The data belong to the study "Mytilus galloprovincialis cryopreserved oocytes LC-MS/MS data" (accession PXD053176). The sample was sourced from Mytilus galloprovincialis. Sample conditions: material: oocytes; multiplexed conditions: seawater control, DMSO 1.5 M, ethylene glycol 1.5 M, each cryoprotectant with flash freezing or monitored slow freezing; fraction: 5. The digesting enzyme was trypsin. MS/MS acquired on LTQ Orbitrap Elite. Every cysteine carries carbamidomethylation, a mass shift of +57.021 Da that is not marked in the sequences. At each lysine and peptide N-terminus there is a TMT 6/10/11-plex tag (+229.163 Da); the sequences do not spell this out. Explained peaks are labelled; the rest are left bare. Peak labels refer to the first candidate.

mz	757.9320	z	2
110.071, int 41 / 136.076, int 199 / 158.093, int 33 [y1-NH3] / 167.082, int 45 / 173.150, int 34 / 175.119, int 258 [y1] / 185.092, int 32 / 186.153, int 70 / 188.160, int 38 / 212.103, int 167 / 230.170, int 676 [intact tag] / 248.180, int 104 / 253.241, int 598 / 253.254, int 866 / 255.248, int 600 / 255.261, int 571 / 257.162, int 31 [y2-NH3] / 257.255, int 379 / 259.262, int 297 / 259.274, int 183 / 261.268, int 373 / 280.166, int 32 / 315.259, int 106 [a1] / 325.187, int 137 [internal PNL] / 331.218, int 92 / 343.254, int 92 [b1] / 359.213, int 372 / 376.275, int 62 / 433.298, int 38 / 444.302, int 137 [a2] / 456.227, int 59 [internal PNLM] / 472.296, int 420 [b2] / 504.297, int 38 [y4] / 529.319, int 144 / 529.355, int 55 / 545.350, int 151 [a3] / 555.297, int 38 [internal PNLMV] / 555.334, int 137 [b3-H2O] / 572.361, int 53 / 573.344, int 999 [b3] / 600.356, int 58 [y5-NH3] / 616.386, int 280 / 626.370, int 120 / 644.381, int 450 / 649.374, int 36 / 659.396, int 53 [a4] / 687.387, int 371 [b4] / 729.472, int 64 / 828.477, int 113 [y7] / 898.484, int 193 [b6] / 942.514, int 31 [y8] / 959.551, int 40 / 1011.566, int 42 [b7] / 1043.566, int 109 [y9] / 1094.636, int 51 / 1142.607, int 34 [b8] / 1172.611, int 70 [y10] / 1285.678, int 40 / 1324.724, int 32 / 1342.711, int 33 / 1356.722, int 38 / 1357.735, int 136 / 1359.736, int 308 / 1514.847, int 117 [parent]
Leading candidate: LETNPNLMVVR
Chance of being right: 99%
Also possible: -
Elemental formula: C63[13C]4H116N17[15N]O19S
Monoisotopic mass: 1513.8489 Da
Error: +0.3 ppm
Matched intensity: 39%
Protein's organism: Mytilus galloprovincialis
Measured neutral mass: 1513.849 Da
Order not fixed by the main ion series: P5-N6